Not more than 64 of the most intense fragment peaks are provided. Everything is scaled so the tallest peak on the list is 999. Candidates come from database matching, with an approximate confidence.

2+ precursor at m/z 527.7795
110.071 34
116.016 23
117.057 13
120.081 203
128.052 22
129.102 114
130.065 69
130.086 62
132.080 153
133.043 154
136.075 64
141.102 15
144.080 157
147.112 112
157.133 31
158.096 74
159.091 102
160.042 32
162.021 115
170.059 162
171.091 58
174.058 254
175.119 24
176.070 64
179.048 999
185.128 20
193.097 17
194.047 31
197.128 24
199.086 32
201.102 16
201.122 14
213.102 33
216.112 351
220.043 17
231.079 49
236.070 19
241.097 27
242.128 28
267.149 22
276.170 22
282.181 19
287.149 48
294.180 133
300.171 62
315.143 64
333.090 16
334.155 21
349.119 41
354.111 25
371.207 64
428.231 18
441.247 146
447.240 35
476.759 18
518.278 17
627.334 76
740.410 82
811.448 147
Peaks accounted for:
147.112 → y(1) +K
294.180 → y(2) +F
441.247 → y(3) +F
740.410 → y(5) +LW
811.448 → y(6) +A
315.143 → b(2) +(cam)-WA
428.231 → b(3) +L
129.102 → y(1)-H2O
130.086 → y(1)-NH3
276.170 → y(2)-H2O
216.112 → a(1)
287.149 → a(2)
371.207 → int ALW
447.240 → int LWF
120.081 → Imm-F
159.091 → Imm-W
Peptide: (cam)-WALWFFK - probable, 90%
Mods: carbamidomethylation on the N-terminus
Theoretical neutral mass: 1053.5436 Da
Precursor mass error: +0.8 ppm
Matched intensity: 35%
Bonds covered: 6 of 6
Measured neutral mass: 1053.544 Da
Order taken from the database: none

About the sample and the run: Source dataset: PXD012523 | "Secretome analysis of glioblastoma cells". Derived from Homo sapiens. The study asks which proteins glioblastoma cells secrete under hypoxia in a PERK-dependent way. Conditioned serum-free media from LN308 cells were collected after 72 h under hypoxia or normoxia, with or without the PERK inhibitor GSK2606414, and analysed by label-free shotgun proteomics. Sample details: strain: LN308 glioblastoma cell line; material: conditioned medium (secretome); medium: serum-free DMEM; extract: ethanol-precipitated proteins, tryptic digest. The digest was prepared with trypsin. Recorded on Q Exactive.